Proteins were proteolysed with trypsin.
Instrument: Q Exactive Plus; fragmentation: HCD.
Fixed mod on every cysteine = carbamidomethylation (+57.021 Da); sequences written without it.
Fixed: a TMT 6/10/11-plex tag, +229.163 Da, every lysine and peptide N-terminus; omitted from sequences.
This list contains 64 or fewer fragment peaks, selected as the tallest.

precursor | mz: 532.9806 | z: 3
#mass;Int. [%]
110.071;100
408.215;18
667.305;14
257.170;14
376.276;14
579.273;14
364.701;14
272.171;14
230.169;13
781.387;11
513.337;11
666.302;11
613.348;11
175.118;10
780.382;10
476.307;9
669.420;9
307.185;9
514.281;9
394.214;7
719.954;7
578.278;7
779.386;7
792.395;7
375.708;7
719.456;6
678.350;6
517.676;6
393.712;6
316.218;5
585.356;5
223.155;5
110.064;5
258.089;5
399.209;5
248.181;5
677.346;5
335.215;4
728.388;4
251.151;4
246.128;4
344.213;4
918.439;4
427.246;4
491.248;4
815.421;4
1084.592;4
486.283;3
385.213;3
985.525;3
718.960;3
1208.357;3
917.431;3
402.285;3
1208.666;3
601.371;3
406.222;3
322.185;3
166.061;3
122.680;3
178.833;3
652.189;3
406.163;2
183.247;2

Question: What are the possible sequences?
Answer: FVHDSIGVHK (confident)

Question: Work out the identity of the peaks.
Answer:
m/z 110.071: immonium H
m/z 408.215: b5(2+)
m/z 257.170: y2(2+)
m/z 376.276: y1
m/z 364.701: b4(2+)
m/z 230.169: cleaved tag
m/z 513.337: y2
m/z 476.307: b2
m/z 669.420: y4
m/z 307.185: b3(2+)
m/z 399.209: b5-H2O(2+)
m/z 335.215: y4(2+)
m/z 728.388: b4
m/z 815.421: b5
m/z 1084.592: b8
m/z 985.525: b7

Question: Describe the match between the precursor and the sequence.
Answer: theoretical_mz=532.9803; error=+0.6 ppm.

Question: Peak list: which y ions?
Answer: y1, y2 and y4.

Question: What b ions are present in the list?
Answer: b2, b3, b4, b5, b7 and b8.

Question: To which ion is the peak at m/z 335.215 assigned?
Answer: m/z 335.215 is identified as y4(2+), representing the last 4 residues (GVHK), charge 2+.